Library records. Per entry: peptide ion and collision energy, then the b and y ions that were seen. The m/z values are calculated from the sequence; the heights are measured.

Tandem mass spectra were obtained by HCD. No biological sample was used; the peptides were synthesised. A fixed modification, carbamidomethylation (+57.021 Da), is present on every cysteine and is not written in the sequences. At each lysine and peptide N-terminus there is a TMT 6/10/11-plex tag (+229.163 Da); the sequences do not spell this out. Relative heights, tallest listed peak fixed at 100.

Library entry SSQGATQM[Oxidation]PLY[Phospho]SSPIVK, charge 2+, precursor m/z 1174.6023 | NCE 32
317.2022 11 b1
376.2757 100 y1
404.2343 9 b2
475.3441 44 y2
532.2928 22 b3
588.4282 3 y3
589.3143 13 b4
656.8594 3 y9^2
660.3514 28 b5
685.4810 57 y4
761.3991 20 b6
772.5130 18 y5
859.5450 20 y6
889.4577 41 b7
1036.4930 32 b8
1246.6299 5 b10
1312.7115 39 y9
1459.7469 5 y10
1489.6595 3 b11
1576.6917 2 b12
1663.7236 2 b13
1688.8531 2 y12
1873.8605 2 b15
1972.9288 2 b16

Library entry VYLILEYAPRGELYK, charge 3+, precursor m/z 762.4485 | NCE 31
329.2386 45 b1
376.2757 20 y1
492.3019 19 b2
539.3391 8 y2
546.3242 13 y7^2
581.8427 6 y8^2
605.3860 25 b3
652.4232 16 y3
663.3744 100 y9^2
718.4701 29 b4
724.4291 13 b10^2
727.8957 8 y10^2
752.9399 5 b11^2
781.4657 2 y4
784.4377 22 y11^2
817.4612 14 b12^2
831.5541 17 b5
838.4872 14 y5
840.9797 22 y12^2
874.0032 5 b13^2
897.5218 19 y13^2
955.5349 6 b14^2
960.5967 53 b6
979.0535 72 y14^2
1091.6411 2 y7
1123.6600 8 b7
1162.6782 1 y8
1194.6971 13 b8
1325.7415 1 y9
1567.8682 2 y11

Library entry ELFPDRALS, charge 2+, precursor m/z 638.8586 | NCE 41
106.0499 1 y1
219.1339 4 y2
359.2128 53 b1
446.2722 47 y4
472.2969 64 b2
494.2767 31 b6^2
529.7952 6 b7^2
561.2991 2 y5
586.3373 5 b8^2
619.3653 100 b3
658.3519 23 y6
716.4180 2 b4
805.4203 15 y7
831.4450 36 b5
918.5043 29 y8
987.5461 6 b6
1058.5833 3 b7

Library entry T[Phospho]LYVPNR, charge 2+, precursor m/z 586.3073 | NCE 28
175.1190 40 y1
289.1619 2 y2
386.2146 100 y3
411.1842 50 b1
485.2831 48 y4
524.2683 8 b2
648.3464 27 y5
687.3316 37 b3
761.4304 47 y6
786.4000 65 b4
997.4957 6 b6

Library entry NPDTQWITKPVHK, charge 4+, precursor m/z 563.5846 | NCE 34
257.1710 18 y2^2
306.7052 2 y3^2
344.2131 29 b1
355.2315 17 y4^2
356.2428 3 y5^3
376.2757 19 y1
389.9253 4 y6^3
427.6200 6 y7^3
489.6465 7 y8^3
513.3347 25 y2
533.8605 22 y5^2
556.2928 36 b3
566.0152 2 y10^3
584.3843 100 y6^2
612.4031 4 y3
640.9264 57 y7^2
657.3405 19 b4
709.4558 46 y4
733.9660 41 y8^2
771.9377 8 b9^2
785.3991 50 b5
797.9953 3 y9^2
869.9982 1 b11^2
971.4784 11 b6

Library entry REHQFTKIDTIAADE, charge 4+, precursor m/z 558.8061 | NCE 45
148.0604 29 y1
193.6393 2 b1^2
258.1606 3 b2^2
263.0874 19 y2
326.6901 7 b3^2
386.2713 3 b1
390.7193 6 b4^2
462.6067 12 b7^3
464.2535 3 b5^2
500.3013 5 b8^3
514.7774 2 b6^2
515.3139 4 b2
538.6437 100 b9^3
572.3262 19 b10^3
610.0209 5 b11^3
633.7000 2 b12^3
652.3728 2 b3
693.4063 3 b7^2
780.4314 2 b4
807.4619 11 b9^2
857.9857 2 b10^2

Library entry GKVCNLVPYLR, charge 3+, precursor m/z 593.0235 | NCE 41
175.1190 56 y1
274.6632 1 y4^2
287.1917 5 b1
288.2030 5 y2
322.7284 8 b2^2
372.2626 10 b3^2
451.2664 4 y3
452.2780 18 b4^2
509.2994 100 b5^2
548.3191 48 y4
565.8414 70 b6^2
615.3757 34 b7^2
644.4496 3 b2
647.3875 12 y5
743.5180 1 b3
745.4337 2 b9^2
745.9394 4 y10^2
760.4716 7 y6
801.9757 3 b10^2
874.5145 8 y7
1017.5916 6 b5
1034.5452 9 y8
1130.6757 3 b6
1133.6135 6 y9
1229.7440 2 b7

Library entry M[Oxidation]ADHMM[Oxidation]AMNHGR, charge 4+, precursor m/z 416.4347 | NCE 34
175.1190 40 y1
185.1033 47 y3^2
232.1404 100 y2
242.1248 13 y4^2
278.1233 2 y7^3
307.6450 7 y5^2
343.1636 13 y6^2
350.6679 41 b4^2
367.4897 3 y9^3
369.1993 50 y3
377.2056 9 b1
416.1882 34 b5^2
416.6813 27 y7^2
448.2427 9 b2
482.2015 7 y8^2
483.2422 47 y4
489.7059 31 b6^2
525.2244 13 b7^2
563.2697 19 b3
614.2827 11 y5
685.3198 15 y6
700.3286 11 b4

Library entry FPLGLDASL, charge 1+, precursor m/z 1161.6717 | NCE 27
377.2386 74 b1
474.2914 5 b2
575.3035 3 y6
587.3754 28 b3
644.3969 20 b4
757.4810 31 b5
785.4404 100 y8
872.5079 94 b6
943.5450 38 b7
1030.5770 28 b8